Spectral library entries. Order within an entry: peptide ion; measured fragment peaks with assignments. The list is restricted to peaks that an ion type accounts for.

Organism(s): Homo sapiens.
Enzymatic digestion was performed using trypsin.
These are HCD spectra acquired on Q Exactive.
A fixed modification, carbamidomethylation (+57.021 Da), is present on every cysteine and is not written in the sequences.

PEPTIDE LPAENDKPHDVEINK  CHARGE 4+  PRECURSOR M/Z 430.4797
x 129.103; I 999; id y1-18 / x 130.087; I 215; id y1-17 / x 147.114; I 437; id y1 / x 261.158; I 267; id y2 / x 402.209; I 288; id y14^4+
x 402.457; I 270; id y14^4+ iso1 / x 476.255; I 176; id y8^2+ / x 503.283; I 174; id y4 / x 535.940; I 504; id y14^3+ / x 588.800; I 345; id y10-18^2+
x 654.842; I 218; id y11^2+ / x 673.321; I 151; id b12^2+ / x 719.363; I 167; id y12^2+ / x 754.881; I 358; id y13^2+ / x 951.505; I 301; id y8
P(correct): 0.99

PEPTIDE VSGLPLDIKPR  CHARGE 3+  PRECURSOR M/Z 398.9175
x 84.082; I 129; id imm(K-17) / x 86.097; I 999; id imm(L/I) / x 88.040; I 77; id imm(D) / x 159.115; I 130; id a2 / x 175.121; I 115; id y1
x 183.151; I 450; id LP-28 internal / x 187.110; I 76; id b2 / x 211.146; I 190; id LP internal / x 272.176; I 85; id y2 / x 419.766; I 572; id y7^2+
x 513.351; I 76; id y4 / x 628.384; I 189; id y5 / x 741.462; I 86; id y6 / x 838.529; I 252; id y7
P(correct): 0.99

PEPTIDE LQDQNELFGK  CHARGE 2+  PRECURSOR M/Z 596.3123
x 84.082; I 84; id imm(K-17) / x 86.097; I 999; id imm(L/I) / x 101.073; I 46; id imm(Q) / x 120.082; I 92; id imm(F) / x 129.104; I 171; id y1-18
x 147.115; I 71; id y1 / x 204.137; I 141; id y2 / x 225.126; I 42; id b2-17 / x 242.154; I 69; id b2 / x 351.208; I 77; id y3
x 530.762; I 43; id y9-18^2+ / x 835.442; I 124; id y7 / x 950.476; I 138; id y8
P(correct): 0.99